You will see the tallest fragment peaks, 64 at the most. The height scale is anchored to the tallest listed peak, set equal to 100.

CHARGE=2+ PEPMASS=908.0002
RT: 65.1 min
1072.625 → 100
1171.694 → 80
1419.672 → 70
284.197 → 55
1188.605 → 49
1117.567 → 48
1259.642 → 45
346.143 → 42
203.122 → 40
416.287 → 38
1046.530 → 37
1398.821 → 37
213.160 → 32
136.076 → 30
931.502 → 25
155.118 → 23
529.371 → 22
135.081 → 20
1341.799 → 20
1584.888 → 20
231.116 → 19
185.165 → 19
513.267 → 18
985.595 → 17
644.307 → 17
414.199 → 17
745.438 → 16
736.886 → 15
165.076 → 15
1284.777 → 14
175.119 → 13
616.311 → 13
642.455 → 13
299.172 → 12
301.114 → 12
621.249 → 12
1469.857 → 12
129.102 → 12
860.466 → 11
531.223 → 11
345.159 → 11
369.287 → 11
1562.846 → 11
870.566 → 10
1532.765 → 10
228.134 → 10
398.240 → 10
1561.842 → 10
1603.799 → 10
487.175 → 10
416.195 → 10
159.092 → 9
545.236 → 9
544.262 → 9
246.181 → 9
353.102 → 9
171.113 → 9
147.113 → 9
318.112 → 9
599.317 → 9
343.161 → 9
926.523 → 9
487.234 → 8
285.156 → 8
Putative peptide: VMDAGGLVSDDIIIGLVK
Probability correct: 0.99
Chemical formula: C80H139N19O26S | Error: -0.0 ppm | Share of listed intensity explained: 44% | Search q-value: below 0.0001
Labelled peaks: y1-18 at 129.102, y1 at 147.113, a2 at 203.122, internal GGL at 228.134, b2 at 231.116, y2 at 246.181, internal AGGL at 299.172, internal DAGG at 301.114, internal MDA at 318.112, b3 at 346.143, y4 at 416.287, y5 at 529.371, b6 at 531.223, a7 at 616.311, y6 at 642.455, b7 at 644.307, y8 at 870.566, y9 at 985.595, y10 at 1072.625, y11 at 1171.694, y12 at 1284.777, y13 at 1341.799, y14 at 1398.821, y15 at 1469.857, y16 at 1584.888
Probably co-isolated: LVAIC[Carbamidomethyl]AAADADALLAAMR, 2+, precursor 908.48. Ions: y1 at 175.119, b2 at 213.160, b3 at 284.197, y7 at 745.438, y8 at 860.466, y9 at 931.502, y10 at 1046.530, y11 at 1117.567, y12 at 1188.605, y13 at 1259.642, y14 at 1419.672, y15 at 1532.765, y16 at 1603.799

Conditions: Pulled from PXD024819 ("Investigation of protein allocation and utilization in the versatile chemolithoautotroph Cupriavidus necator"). organism=Cupriavidus necator H16. The sample: strain: H16 (DSM 428); genome: GCA_000009285.2; material: whole cells; setting: chemostat steady state; medium: minimal medium, ammonium limitation (fructose carbon source); dilution rate: 0.20 per hour. The protease used was trypsin. The instrument was Q Exactive HF, and the fragmentation method was HCD.